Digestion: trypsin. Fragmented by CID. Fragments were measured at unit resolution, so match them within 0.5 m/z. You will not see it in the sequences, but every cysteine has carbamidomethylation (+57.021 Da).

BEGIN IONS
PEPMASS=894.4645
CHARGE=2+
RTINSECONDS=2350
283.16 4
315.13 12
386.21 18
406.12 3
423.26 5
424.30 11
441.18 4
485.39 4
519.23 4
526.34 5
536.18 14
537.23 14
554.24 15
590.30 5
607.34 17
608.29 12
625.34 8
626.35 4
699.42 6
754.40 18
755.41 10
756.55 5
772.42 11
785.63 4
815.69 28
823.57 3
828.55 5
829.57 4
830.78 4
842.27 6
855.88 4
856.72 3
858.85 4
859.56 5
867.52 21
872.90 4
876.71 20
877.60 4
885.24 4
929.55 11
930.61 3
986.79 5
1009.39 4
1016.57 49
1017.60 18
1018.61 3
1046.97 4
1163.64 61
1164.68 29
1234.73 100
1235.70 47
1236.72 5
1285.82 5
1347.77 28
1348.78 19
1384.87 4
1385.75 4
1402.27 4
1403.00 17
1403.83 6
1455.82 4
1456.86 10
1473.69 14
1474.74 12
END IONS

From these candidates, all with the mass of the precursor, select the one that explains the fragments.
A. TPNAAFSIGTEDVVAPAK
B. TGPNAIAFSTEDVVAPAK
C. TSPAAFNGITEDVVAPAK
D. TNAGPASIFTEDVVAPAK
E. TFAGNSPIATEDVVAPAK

B
b and y ions matched to peaks: 10 for A, 18 for B, 10 for C, 11 for D and 9 for E.

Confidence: 0.99
Marked peaks: y3 (315.13) | y4 (386.21) | b5-H2O (423.26) | b5-NH3 (424.30) | b5 (441.18) | y5 (485.39) | a6 (526.34) | b6-H2O (536.18) | b6 (554.24) | b7-H2O (607.34) | b7 (625.34) | b7 isotope (626.35) | y7 (699.42) | b8-H2O (754.40) | b8 (772.42) | y16^2 (815.69) | y8 (828.55) | b9 (859.56) | y9 (929.55) | y9 isotope (930.61) | y10 (1016.57) | y10 isotope (1017.60) | y11 (1163.64) | y11 isotope (1164.68) | y12 (1234.73) | y12 isotope (1235.70) | b13-H2O (1285.82) | y13 (1347.77) | y13 isotope (1348.78) | b14-H2O (1384.87) | b14-NH3 (1385.75) | b15-H2O (1455.82) | b15-NH3 (1456.86) | b15 (1473.69) | b15 isotope (1474.74)